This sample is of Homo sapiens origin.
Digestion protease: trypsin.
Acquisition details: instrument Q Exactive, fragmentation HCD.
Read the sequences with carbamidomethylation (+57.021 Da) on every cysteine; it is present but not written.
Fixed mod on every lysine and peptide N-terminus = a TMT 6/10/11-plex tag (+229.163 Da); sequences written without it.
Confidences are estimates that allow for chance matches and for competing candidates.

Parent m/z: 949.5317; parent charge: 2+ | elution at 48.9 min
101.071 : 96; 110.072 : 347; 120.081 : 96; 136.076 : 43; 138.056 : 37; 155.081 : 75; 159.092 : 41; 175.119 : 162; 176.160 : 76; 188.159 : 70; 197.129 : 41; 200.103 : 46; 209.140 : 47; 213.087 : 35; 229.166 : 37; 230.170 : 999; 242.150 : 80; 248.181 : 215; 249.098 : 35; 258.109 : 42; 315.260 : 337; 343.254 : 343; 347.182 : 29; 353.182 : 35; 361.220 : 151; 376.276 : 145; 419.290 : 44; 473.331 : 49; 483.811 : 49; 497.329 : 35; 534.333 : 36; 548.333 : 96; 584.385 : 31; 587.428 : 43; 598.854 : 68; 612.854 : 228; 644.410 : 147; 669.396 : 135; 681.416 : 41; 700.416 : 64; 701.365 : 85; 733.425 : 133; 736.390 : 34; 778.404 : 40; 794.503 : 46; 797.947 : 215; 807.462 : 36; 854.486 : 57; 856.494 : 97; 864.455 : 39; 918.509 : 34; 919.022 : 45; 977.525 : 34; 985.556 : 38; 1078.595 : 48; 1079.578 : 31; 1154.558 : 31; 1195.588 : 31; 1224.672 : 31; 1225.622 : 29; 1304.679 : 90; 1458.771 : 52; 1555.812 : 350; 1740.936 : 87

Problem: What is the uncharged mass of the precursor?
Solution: 1897.049 Da; that is (m/z − 1.00728) times 2.

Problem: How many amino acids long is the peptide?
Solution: Length: 15 residues.

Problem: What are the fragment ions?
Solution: 230.170 = intact tag, 1555.812 = y14, 343.254 = b1, 315.260 = a1, 175.119 = y1, 361.220 = y3, 120.081 = Imm-F, 101.071 = Imm-Q, 1304.679 = y11, 701.365 = y12 2+, 1458.771 = y13, 1078.595 = y9, 778.404 = y14 2+, 864.455 = y7, 497.329 = b3, 736.390 = y6, 977.525 = y8

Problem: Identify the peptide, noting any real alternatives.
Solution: IPGPPETLQIFDVSR (confidence 99%)

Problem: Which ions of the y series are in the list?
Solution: y1, y3, y6, y7, y8, y9, y11, y12, y13 and y14.

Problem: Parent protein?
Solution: Titin (TTN, Q8WZ42), residues 30858 to 30872.

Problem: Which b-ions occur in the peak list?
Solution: b1 and b3.